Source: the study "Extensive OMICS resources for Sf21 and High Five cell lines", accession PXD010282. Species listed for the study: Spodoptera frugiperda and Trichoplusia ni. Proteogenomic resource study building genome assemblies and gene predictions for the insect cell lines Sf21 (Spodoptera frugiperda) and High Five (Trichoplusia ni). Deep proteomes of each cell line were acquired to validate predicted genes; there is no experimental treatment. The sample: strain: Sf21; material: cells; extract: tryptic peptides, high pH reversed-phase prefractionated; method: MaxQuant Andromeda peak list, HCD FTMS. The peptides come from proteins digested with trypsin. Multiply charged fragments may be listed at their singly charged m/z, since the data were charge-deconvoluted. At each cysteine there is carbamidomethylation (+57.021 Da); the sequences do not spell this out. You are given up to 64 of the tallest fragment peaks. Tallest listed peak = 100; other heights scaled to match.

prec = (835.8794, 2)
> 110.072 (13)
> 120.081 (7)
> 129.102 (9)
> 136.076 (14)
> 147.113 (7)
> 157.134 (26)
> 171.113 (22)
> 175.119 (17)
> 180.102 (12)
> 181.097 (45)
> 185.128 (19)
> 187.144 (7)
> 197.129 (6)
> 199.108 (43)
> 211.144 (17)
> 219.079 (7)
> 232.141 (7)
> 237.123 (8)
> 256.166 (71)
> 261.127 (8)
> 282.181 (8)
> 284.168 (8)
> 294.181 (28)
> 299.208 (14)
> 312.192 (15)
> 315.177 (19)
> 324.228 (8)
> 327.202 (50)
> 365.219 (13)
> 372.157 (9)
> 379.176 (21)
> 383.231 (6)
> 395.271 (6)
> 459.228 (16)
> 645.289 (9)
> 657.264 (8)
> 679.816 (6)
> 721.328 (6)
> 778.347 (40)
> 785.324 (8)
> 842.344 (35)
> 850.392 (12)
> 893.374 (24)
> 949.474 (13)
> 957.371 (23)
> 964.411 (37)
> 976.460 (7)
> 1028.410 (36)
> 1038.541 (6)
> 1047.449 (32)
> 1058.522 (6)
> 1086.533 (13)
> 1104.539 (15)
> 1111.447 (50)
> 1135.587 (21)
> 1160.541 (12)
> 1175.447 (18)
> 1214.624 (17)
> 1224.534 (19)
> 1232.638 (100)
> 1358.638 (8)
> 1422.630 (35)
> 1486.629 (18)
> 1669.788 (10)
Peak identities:
175.12 → y1
232.14 → y2
379.18 → y3
657.26 → y5
785.32 → y7
842.34 → y8
957.37 → y9
1028.41 → y10
1175.45 → y11
1486.63 → y14
185.13 → b2
282.18 → b3
383.23 → b4
315.18 → y3-CH4SO
721.33 → y7-CH4SO
778.35 → y8-CH4SO
893.37 → y9-CH4SO
964.41 → y10-CH4SO
1111.45 → y11-CH4SO
1224.53 → y12-CH4SO
1422.63 → y14-CH4SO
365.22 → b4-H2O
157.13 → a2
294.18 → int(LPT-H2O)
312.19 → int(LPT)
459.23 → int(PTIM[Oxidation])
645.29 → int(PTIM[Oxidation]AD)
136.08 → imm. Y
Match: ALPTIM[Oxidation]ADGGAYDM[Oxidation]GR
Confidence: 99%
PTMs: oxidation on M6 and oxidation on M14; Elemental formula: C69H111N19O25S2; Share of listed intensity explained: 47%; Backbone bonds with an ion: 12 of 15; Source protein: Anaphase-promoting complex subunit 5 (LOC118272985, A0A2H1VHZ5); Protein positions: 668-683; Precursor neutral mass: 1669.744 Da; Order not fixed by the main ion series: A1-L2, G10-A11, Y12-D13